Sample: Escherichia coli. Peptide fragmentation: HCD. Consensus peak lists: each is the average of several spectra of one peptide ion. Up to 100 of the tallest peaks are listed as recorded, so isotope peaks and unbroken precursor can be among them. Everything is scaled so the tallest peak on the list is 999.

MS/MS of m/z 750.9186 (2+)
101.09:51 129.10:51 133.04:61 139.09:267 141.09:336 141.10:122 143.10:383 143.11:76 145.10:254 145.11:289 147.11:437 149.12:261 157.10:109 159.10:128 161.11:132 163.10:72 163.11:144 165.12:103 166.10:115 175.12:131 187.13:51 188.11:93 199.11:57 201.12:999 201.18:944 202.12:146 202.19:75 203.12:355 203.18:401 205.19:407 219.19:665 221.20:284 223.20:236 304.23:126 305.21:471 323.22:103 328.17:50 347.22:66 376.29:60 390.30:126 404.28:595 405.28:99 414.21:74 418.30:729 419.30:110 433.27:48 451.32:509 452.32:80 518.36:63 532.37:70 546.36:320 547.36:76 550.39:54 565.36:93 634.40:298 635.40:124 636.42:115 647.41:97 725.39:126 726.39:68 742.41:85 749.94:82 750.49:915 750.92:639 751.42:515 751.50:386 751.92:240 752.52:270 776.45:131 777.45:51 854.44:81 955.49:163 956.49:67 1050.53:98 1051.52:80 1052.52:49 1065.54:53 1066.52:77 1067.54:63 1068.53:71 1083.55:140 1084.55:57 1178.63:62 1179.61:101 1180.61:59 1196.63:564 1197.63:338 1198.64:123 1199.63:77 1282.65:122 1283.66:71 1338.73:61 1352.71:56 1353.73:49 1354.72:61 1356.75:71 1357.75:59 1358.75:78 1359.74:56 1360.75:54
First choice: (+304.21)-LQTEC(+57.02)NK(+304.21) 99%
Modifications: an iTRAQ 8-plex tag on the N-terminus, carbamidomethylation on C5 and an iTRAQ 8-plex tag on K7
Elemental formula: C49[13C]14H109N17[15N]2O20S
Intensity explained: 29%
Bonds covered: 6 of 6
Stretches of unproven order: none
Matched peaks:
b1 418.30
parent(2+) 750.92
parent(2+) M+1 751.42
y1 451.32
cleaved tag 305.21
b2 546.36
parent(2+) M+2 751.92
y5 955.49
y6 1083.55
b4 776.45
y3 725.39
a1 390.30
b1 M+1 419.30
b6 1050.53
b3 647.41
y2 565.36
parent-NH3(2+) 742.41
y4 854.44
b6 M+1 1051.52
y1 M+1 452.32
y6-NH3 1066.52
b2 M+1 547.36
y6-NH3 M+2 1068.53
y3 M+1 726.39
y5 M+1 956.49
y6-NH3 M+1 1067.54
a2 518.36
immonium C(cam) 133.04
y6 M+1 1084.55
y6-H2O 1065.54
b4 M+1 777.45
b6 M+2 1052.52